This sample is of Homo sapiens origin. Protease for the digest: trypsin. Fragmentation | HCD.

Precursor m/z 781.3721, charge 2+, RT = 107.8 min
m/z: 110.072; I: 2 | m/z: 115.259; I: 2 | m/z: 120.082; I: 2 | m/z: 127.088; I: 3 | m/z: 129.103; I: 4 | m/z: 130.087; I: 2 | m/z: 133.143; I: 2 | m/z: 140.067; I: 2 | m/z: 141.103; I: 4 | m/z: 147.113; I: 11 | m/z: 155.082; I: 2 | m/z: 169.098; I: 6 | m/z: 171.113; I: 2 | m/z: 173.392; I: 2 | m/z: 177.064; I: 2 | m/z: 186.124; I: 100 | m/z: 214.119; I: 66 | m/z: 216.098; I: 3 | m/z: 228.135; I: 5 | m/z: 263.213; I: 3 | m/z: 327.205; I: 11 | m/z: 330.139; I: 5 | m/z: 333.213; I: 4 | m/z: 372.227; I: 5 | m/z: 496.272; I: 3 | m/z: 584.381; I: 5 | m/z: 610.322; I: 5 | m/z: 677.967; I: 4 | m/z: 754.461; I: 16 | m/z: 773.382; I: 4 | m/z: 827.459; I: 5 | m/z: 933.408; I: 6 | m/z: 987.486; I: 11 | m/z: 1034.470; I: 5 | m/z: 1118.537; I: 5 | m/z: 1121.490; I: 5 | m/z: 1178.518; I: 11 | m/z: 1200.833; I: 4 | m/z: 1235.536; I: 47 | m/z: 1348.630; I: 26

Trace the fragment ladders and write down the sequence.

For the precursor at m/z 781.3721 in charge state 2+, the neutral mass is 1560.730 Da.

Stepping through the y ions from the C-terminus, beginning from water plus a proton (19.018):
y1 147.113: +128.095 = K
y3 333.213: +186.100 = tentatively S + V, order unknown
y4 496.272: +163.059 = Y
y5 610.322: +114.050 = N
y6 773.382: +163.060 = Y
y7 933.408: +160.026 = C(+57.02)
y8 1034.470: +101.062 = T
y9 1121.490: +87.020 = S
y10 1178.518: +57.028 = G
y11 1235.536: +57.018 = G
y12 1348.630: +113.094 = L/I
Delta mass, final y ion to intact peptide (MH+): 213.11 = tentatively G + R, or N + V, order unknown

b ions: N-terminus first, starting mass one proton (1.007):
b2 214.119: +213.112 = tentatively G + R, or N + V, order unknown
b3 327.205: +113.086 = L/I

Together the steps give <gap 213.112>LGGSTC(cam)YNY<gap 186.100>K, with each open stretch written as its mass. Any L could be I.

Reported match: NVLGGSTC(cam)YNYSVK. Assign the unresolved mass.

NV accounts for the 213.112 gap (calc. 213.111).
SV accounts for the 186.100 gap (calc. 186.100).
Total: 1560.724 Da calculated, 1560.730 Da from the precursor.

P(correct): 0.99
What each peak is:
147.11,y1
333.21,y3
496.27,y4
610.32,y5
773.38,y6
933.41,y7
1034.47,y8
1121.49,y9
1178.52,y10
1235.54,y11
1348.63,y12
214.12,b2
327.21,b3
129.10,y1-H2O
130.09,y1-NH3
186.12,a2
171.11,internal LG
228.14,internal LGG